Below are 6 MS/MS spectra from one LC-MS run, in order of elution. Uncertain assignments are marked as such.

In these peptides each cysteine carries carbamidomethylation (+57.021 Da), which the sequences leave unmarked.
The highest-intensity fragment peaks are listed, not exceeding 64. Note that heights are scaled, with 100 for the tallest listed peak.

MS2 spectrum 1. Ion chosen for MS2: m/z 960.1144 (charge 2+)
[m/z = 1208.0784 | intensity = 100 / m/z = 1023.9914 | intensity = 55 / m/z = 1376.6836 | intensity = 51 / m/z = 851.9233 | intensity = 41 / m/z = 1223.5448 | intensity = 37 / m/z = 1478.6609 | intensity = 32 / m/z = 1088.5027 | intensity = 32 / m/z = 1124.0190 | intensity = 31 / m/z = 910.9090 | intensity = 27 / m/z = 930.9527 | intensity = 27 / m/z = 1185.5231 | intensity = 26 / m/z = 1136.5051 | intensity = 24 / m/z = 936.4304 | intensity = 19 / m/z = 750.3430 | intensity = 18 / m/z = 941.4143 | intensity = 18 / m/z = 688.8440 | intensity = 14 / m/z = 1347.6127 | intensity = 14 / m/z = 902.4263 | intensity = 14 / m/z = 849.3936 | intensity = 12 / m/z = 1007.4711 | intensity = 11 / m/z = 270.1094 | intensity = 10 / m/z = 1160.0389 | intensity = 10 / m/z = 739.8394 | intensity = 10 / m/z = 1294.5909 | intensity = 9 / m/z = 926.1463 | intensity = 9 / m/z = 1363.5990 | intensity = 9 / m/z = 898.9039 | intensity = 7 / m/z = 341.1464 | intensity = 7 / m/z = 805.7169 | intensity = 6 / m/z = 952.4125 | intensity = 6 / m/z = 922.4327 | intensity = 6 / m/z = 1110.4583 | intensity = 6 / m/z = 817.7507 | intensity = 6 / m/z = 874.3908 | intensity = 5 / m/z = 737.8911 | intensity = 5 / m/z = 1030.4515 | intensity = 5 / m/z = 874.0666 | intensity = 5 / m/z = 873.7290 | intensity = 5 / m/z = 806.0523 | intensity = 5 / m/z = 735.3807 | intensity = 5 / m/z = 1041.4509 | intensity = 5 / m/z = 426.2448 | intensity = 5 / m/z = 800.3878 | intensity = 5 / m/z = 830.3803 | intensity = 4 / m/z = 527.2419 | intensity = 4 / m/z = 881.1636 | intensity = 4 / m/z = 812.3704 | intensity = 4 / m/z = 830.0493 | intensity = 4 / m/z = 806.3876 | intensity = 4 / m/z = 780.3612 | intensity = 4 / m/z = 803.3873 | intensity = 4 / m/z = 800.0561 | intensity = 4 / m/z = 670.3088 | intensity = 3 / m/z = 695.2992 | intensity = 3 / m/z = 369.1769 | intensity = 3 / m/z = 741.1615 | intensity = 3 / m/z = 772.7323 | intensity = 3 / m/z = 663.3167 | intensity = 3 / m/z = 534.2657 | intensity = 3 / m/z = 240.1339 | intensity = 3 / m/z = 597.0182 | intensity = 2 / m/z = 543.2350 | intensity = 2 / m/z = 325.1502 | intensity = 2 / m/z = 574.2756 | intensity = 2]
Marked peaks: none
Putative peptide: no peptide assigned

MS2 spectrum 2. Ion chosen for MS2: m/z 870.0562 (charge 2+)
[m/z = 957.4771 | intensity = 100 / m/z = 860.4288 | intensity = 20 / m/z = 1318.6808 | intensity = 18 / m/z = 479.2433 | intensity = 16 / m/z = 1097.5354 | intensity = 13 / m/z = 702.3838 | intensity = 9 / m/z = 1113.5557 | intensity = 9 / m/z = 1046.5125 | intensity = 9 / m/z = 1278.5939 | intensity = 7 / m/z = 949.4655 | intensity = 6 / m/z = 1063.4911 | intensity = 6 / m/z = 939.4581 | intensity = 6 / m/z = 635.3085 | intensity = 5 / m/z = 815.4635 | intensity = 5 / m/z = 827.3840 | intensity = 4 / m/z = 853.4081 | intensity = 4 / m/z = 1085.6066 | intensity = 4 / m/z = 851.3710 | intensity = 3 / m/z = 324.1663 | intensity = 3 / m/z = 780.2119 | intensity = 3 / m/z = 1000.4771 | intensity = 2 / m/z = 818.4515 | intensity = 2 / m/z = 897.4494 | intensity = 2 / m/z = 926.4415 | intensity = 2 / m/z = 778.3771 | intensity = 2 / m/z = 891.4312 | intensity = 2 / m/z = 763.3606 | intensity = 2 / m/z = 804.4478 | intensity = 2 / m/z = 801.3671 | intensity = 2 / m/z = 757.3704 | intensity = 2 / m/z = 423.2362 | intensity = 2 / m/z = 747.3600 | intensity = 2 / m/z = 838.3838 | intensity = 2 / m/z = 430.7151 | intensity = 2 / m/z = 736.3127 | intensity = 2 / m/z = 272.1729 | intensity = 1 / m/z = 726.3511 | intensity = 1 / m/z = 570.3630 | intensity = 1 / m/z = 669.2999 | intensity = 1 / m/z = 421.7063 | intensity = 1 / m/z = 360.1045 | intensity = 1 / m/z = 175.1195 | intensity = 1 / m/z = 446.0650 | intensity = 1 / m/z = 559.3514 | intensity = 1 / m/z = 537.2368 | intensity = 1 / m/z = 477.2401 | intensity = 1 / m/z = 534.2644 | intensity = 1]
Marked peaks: none
Putative peptide: not identified

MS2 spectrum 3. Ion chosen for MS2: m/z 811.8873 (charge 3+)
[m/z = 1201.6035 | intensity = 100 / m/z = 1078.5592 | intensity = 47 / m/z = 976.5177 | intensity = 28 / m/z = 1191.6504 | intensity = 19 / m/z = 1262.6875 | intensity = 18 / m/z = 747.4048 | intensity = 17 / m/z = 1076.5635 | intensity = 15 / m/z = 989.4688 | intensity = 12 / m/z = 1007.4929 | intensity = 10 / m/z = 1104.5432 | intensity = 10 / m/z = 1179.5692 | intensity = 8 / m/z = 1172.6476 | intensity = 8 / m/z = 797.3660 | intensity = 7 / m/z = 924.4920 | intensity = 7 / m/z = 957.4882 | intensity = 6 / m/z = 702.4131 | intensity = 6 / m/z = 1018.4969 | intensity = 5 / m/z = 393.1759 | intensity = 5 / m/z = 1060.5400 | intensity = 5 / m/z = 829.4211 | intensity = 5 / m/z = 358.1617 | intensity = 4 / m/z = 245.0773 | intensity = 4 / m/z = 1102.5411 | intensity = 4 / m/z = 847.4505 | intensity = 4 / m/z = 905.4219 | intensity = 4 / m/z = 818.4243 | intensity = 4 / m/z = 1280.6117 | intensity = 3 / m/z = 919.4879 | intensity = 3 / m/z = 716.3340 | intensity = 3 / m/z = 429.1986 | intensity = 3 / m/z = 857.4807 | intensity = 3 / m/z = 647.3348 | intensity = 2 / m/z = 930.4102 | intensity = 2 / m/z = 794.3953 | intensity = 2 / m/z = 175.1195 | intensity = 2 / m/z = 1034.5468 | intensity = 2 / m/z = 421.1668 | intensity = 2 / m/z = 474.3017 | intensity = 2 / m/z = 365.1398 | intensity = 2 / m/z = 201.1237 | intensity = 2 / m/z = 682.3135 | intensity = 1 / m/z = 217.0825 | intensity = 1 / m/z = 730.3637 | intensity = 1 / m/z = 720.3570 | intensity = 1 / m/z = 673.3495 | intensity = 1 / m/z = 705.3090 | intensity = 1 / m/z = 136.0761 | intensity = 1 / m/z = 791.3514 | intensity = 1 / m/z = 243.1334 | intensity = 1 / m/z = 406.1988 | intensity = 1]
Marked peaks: none
Putative peptide: unknown

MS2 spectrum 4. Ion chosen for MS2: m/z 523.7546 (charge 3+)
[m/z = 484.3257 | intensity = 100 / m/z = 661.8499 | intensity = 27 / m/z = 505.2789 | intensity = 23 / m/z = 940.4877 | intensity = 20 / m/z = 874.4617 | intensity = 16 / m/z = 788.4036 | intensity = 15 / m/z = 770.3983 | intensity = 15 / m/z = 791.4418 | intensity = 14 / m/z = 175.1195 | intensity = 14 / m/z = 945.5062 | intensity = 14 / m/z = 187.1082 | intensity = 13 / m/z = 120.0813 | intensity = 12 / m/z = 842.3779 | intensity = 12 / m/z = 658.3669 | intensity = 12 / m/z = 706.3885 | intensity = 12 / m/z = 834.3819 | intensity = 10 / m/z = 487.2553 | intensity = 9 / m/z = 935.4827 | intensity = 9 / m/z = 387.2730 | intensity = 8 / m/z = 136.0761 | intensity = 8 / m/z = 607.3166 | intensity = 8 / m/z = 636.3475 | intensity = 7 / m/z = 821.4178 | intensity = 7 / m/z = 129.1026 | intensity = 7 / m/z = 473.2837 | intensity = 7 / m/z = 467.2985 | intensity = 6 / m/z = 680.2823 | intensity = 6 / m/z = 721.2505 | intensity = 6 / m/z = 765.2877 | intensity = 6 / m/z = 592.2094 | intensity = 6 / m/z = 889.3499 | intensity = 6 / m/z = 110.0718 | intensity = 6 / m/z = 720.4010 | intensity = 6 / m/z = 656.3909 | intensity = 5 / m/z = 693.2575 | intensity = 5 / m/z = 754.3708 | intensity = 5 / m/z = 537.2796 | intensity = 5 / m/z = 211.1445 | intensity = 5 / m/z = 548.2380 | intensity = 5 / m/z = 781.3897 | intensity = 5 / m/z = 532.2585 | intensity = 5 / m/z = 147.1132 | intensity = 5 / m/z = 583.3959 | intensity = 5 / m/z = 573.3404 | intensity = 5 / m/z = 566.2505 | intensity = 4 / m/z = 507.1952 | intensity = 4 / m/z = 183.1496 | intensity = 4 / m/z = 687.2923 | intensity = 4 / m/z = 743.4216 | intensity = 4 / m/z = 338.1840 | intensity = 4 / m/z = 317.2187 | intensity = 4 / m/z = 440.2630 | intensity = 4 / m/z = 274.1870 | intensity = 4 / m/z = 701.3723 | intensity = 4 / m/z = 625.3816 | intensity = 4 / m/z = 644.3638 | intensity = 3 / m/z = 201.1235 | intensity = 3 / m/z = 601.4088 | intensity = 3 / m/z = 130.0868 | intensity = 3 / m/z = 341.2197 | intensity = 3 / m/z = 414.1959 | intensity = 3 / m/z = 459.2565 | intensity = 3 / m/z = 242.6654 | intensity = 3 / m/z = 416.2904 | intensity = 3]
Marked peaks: none
Putative peptide: no reliable match

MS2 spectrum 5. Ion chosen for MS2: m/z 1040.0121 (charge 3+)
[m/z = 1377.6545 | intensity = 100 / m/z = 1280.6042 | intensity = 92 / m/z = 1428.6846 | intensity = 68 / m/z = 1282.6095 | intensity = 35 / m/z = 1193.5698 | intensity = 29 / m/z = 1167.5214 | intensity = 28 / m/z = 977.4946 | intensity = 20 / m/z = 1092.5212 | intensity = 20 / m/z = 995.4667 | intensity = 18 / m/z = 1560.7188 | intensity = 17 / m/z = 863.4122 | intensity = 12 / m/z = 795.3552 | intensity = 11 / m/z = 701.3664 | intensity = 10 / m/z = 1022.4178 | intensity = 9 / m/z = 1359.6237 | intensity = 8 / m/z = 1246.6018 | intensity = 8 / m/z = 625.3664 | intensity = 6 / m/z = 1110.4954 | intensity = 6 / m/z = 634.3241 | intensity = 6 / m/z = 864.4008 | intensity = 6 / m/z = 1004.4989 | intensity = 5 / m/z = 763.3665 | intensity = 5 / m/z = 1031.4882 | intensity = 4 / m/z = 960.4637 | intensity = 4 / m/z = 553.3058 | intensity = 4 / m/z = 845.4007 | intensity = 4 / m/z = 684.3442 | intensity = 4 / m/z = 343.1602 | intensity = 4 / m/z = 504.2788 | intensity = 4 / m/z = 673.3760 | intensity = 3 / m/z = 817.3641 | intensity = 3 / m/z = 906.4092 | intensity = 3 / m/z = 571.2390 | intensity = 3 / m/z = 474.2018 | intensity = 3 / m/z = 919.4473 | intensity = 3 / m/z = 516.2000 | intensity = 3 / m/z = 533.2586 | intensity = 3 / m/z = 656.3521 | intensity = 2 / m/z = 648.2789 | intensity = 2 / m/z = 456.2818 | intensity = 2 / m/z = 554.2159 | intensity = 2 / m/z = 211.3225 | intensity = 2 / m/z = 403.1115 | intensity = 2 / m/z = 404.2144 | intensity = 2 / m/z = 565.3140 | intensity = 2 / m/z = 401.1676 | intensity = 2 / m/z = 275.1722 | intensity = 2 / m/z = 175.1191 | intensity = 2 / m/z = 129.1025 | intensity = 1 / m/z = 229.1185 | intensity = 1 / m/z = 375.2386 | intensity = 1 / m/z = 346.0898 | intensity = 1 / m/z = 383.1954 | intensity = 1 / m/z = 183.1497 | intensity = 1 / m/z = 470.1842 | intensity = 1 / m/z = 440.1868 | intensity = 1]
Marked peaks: none
Putative peptide: no confident match

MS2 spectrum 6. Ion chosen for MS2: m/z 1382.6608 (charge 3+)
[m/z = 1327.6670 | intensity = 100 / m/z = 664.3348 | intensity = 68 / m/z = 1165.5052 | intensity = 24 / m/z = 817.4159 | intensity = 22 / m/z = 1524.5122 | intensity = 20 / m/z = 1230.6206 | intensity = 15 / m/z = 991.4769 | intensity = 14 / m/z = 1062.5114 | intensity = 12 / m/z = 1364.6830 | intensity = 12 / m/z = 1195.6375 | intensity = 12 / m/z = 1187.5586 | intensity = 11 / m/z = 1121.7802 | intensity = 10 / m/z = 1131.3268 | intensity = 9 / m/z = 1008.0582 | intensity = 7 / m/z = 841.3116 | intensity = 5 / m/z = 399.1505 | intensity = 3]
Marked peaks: none
Putative peptide: no reliable match

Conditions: Organisms in this study: Homo sapiens and Toxoplasma gondii RH. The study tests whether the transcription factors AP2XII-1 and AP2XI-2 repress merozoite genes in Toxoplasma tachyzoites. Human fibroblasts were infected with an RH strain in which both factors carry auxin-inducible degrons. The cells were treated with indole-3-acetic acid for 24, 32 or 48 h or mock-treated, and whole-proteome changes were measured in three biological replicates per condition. Infected human fibroblasts were lysed in cell lysis buffer. Proteins were stacked on a NuPAGE gel and digested in-gel with trypsin. NanoLC-MS/MS used a 200 cm µPAC column, a 360-min gradient and a Q Exactive HF. Recorded for this sample: strain: RH AP2XII-1 mAID / AP2XI-2 mAID; material: infected human foreskin fibroblast cells; genotype: AP2XII-1 and AP2XI-2 conditional double knockdown (auxin-inducible degron); treatment: indole-3-acetic acid (AP2 depletion); time: 48 h; medium: DMEM with 10% fetal bovine serum. Digestion protease: trypsin. What were the spectra measured on? Q Exactive HF.